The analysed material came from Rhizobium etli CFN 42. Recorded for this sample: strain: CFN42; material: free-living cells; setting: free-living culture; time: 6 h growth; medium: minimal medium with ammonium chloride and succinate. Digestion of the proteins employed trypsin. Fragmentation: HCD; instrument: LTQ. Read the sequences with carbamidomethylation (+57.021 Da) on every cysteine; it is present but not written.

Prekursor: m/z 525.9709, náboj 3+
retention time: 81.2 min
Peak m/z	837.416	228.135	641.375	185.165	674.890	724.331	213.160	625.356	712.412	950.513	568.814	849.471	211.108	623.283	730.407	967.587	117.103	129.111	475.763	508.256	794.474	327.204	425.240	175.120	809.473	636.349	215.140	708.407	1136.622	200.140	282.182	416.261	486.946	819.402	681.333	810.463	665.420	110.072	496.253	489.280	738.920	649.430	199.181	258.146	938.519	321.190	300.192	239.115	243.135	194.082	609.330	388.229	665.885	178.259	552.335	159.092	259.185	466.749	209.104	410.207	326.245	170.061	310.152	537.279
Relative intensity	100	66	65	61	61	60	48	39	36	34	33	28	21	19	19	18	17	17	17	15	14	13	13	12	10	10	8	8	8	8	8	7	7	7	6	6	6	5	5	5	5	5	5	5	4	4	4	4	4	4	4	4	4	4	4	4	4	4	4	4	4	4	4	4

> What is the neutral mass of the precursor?
Applying (m/z − 1.00728) × 3 yields 1574.891 Da.

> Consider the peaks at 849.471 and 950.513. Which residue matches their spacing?
Between the peaks lies a gap of 101.042, matching threonine (T), for which the residue mass is 101.048.

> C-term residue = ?
Arginine, symbol R.

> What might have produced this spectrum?
VQVLSVTHAPQVAAR
Confidence in the match: 99%

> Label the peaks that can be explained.
  175.120 y1
  416.261 y4
  641.375 y6
  321.190 y6(2+)
  712.412 y7
  849.471 y8
  425.240 y8(2+)
  950.513 y9
  475.763 y9(2+)
  1136.622 y11
  568.814 y11(2+)
  625.356 y12(2+)
  674.890 y13(2+)
  738.920 y14(2+)
  228.135 b2
  327.204 b3
  665.885 b13(2+)
  730.407 y14-NH3(2+)
  211.108 b2-NH3
  200.140 a2
  209.104 internal HA
  239.115 internal TH
  282.182 internal VLS-H2O
  300.192 internal VLS
  310.152 internal THA
  110.072 H immonium
Another precursor seems to contribute: VLLTDTTMR, 2+, precursor 525.29. Ions: b2 213.160, b3 326.245, y4 508.256, y5 623.283, y6 724.331, y7 837.416